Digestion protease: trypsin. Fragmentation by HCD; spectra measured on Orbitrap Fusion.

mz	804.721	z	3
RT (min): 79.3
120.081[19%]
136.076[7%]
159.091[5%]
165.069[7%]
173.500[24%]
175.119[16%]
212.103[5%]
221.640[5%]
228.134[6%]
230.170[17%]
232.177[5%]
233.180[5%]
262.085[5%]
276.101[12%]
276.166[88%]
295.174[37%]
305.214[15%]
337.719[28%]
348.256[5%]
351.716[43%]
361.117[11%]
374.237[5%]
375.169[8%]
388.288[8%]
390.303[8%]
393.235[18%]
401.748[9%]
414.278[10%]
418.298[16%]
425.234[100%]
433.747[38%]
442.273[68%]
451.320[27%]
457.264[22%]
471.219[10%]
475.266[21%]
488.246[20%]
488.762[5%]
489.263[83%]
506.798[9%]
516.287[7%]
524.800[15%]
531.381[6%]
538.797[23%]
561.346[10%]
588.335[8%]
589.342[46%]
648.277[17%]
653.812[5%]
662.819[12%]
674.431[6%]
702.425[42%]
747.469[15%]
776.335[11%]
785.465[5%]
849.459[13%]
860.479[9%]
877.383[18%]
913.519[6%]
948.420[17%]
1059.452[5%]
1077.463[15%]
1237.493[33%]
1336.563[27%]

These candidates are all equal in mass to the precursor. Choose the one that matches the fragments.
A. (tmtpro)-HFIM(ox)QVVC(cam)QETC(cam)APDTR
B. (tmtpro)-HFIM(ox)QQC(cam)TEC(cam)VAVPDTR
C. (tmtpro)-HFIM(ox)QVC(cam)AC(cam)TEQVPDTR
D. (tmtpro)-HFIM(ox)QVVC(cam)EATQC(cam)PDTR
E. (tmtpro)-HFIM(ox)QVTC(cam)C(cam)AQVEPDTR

Chosen: D ((tmtpro)-HFIM(ox)QVVC(cam)EATQC(cam)PDTR). In terms of matched b and y ions, the counts are 17 for A, 12 for B, 14 for C, 21 for D and 14 for E.

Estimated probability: 0.99
Fragment annotation: 120.08 is Imm-F | 175.12 is y1 | 221.64 is b1^2+ | 228.13 is int(QV) | 276.10 is int(M(ox)Q) | 276.17 is y2 | 295.17 is b2^2+ | 305.21 is whole tag | 351.72 is b3^2+ | 361.12 is int(C(cam)EA) | 375.17 is int(M(ox)QV) | 414.28 is a1 | 425.23 is b4^2+ | 442.27 is b1 | 471.22 is y4-NH3 | 488.25 is y4 | 489.26 is b5^2+ | 538.80 is b6^2+ | 561.35 is a2 | 588.34 is b7^2+ | 589.34 is b2 | 648.28 is y5 | 674.43 is a3 | 702.43 is b3 | 776.34 is y6 | 785.47 is b4-CH4SO | 849.46 is b4 | 877.38 is y7 | 913.52 is b5-CH4SO | 948.42 is y8 | 1059.45 is y9-H2O | 1077.46 is y9 | 1237.49 is y10 | 1336.56 is y11